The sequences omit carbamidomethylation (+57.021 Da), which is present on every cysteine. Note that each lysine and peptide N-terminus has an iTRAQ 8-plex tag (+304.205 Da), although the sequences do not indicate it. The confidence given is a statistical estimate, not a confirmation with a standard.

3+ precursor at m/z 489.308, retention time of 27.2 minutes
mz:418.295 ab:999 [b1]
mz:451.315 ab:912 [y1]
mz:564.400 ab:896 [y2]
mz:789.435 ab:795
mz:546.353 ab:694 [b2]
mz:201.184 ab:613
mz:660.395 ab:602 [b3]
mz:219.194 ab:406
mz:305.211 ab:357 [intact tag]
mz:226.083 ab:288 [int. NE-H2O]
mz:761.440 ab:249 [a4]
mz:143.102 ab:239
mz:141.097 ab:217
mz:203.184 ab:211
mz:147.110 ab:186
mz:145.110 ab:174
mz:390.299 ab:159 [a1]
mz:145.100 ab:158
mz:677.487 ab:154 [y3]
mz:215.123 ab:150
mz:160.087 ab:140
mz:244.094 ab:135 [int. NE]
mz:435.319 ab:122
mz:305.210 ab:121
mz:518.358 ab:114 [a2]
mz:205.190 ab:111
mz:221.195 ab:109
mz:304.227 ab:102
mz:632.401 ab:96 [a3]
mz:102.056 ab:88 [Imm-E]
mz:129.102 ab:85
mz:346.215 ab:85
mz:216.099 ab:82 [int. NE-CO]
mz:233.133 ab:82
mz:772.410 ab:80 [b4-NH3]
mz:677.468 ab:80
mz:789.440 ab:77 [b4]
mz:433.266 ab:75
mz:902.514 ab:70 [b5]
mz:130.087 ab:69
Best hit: LQNEILK (confidence 99%)
Explained intensity: 58%
Bond coverage: 6 of 6
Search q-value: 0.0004
Observed mass: 1464.902 Da

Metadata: Sample origin: Mus musculus. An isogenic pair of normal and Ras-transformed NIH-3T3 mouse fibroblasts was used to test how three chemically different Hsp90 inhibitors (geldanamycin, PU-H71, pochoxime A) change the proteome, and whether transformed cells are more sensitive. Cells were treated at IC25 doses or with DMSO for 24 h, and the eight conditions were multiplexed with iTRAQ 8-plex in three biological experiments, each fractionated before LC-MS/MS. Sample details: material: cultured fibroblast cells; time: 24 h treatment; medium: DMEM with 10% fetal bovine serum; mixed in run: normal NIH-3T3 and Ras-transformed NIH-3T3 cells treated with vehicle (DMSO), geldanamycin, PU-H71 or pochoxime A. Peptides were produced with trypsin as the protease. Instrument for these spectra: TripleTOF 5600.